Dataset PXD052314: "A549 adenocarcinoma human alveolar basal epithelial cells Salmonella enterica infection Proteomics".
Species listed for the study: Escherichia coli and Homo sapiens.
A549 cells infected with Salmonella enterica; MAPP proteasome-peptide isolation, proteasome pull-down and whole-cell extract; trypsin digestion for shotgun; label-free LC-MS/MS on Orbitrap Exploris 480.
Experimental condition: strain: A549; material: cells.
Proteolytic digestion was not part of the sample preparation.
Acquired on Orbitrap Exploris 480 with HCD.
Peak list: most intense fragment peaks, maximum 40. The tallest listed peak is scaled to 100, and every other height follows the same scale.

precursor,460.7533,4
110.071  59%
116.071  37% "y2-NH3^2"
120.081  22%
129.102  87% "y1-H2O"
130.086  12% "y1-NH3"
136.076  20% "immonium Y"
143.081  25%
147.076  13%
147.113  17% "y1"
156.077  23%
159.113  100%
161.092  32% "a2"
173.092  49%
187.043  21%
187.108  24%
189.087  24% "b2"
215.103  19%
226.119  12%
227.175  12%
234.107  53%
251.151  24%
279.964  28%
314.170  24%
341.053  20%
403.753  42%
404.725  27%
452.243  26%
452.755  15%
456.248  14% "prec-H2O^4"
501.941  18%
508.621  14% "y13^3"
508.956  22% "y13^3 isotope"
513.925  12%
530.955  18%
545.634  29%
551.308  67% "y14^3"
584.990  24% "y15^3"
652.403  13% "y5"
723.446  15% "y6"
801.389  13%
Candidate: STQSRDSINKAKYLTK (confidence 90%)
Chemical formula: C78H134N24O27
Calculated mass: 1838.9850 Da
Mass error: -0.5 ppm
Matched intensity: 35%
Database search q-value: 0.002
Protein: DNA polymerase delta subunit 2 (POLD2, P49005)
Organism: Homo sapiens
Order not shown by the fragments: S4-K10, K12-T15